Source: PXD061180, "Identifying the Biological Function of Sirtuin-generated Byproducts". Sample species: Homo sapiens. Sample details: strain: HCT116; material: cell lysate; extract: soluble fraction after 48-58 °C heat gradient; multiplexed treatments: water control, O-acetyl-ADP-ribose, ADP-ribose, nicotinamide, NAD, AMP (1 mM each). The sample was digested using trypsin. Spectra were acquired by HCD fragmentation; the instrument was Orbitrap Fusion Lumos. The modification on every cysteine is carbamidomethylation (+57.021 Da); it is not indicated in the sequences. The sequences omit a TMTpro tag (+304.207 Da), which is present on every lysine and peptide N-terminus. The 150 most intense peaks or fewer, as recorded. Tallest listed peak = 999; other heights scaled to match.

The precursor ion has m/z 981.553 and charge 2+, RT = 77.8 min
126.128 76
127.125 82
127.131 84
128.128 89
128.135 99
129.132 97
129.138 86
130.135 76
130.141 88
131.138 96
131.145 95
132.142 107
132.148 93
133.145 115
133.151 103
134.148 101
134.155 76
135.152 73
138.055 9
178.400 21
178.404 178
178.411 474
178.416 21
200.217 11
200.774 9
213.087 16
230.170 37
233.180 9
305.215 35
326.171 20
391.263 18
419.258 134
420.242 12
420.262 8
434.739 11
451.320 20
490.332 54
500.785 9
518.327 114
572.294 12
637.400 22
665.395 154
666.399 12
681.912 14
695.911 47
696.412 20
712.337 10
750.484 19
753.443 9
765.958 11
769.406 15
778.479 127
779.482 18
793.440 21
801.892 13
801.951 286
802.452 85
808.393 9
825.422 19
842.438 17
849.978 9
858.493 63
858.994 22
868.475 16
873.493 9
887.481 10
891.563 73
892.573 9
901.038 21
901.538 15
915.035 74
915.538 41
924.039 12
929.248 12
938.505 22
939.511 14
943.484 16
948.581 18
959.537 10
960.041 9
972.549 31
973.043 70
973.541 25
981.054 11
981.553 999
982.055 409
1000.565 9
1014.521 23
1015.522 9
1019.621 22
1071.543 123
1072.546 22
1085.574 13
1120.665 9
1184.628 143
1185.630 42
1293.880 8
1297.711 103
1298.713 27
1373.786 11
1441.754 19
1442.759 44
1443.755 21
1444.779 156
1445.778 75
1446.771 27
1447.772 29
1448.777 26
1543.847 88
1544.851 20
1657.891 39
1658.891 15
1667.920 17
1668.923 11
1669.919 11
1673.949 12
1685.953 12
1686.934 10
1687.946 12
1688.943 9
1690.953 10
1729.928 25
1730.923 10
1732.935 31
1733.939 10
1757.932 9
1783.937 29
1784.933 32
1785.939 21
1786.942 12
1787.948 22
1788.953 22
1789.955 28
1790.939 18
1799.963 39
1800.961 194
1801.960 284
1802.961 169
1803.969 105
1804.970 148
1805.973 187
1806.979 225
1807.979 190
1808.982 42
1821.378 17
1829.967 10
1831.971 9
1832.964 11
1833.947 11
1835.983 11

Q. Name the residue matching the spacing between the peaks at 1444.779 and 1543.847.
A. The observed gap, 99.068, agrees with the residue mass of valine (V), 99.068.

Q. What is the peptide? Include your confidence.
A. NVFIIGATNRPDIID
Assignment confidence: 99%

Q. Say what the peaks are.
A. y5 572.294, y7 842.438, y8 943.484, y9 1014.521, y10 1071.543, y11 1184.628, y12 1297.711, y13 1444.779, y14 1543.847, b1 419.258, b2 518.327, b3 665.395, b4 778.479, b5 891.563, b6 948.581, b7 1019.621, b8 1120.665, b10 2+ 695.911, b12 2+ 801.951, b13 2+ 858.493, b14 2+ 915.035, b10-NH3 1373.786, b12-NH3 2+ 793.440, b13-NH3 2+ 849.978, a1 391.263, a2 490.332, a3 637.400, a4 750.484, precursor-H2O 2+ 972.549, precursor-NH3 2+ 973.043, precursor 2+ 981.553, PD internal 213.087, PDI internal 326.171, whole tag 305.215, reporter ion 126.128, reporter ion 127.125, reporter ion 127.131, reporter ion 128.128, reporter ion 128.135, reporter ion 129.132, reporter ion 129.138, reporter ion 130.135, reporter ion 130.141, reporter ion 131.138, reporter ion 131.145, reporter ion 132.142, reporter ion 132.148, reporter ion 133.145, reporter ion 133.151, reporter ion 134.148, reporter ion 134.155, reporter ion 135.152, b1 iso1 420.262, b3 iso1 666.399, b10 2+ iso1 696.412, b4 iso1 779.482, b12 2+ iso1 802.452, b13 2+ iso1 858.994, b5 iso1 892.573, b14 2+ iso1 915.538, precursor-NH3 2+ iso1 973.541, precursor 2+ iso1 982.055, y9 iso1 1015.522, y10 iso1 1072.546, y11 iso1 1185.630, y12 iso1 1298.713, y13 iso1 1445.778, y13 iso2 1446.771, y13 iso3 1447.772, y14 iso1 1544.851

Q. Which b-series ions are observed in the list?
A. b1, b2, b3, b4, b5, b6, b7, b8, b10, b12, b13 and b14.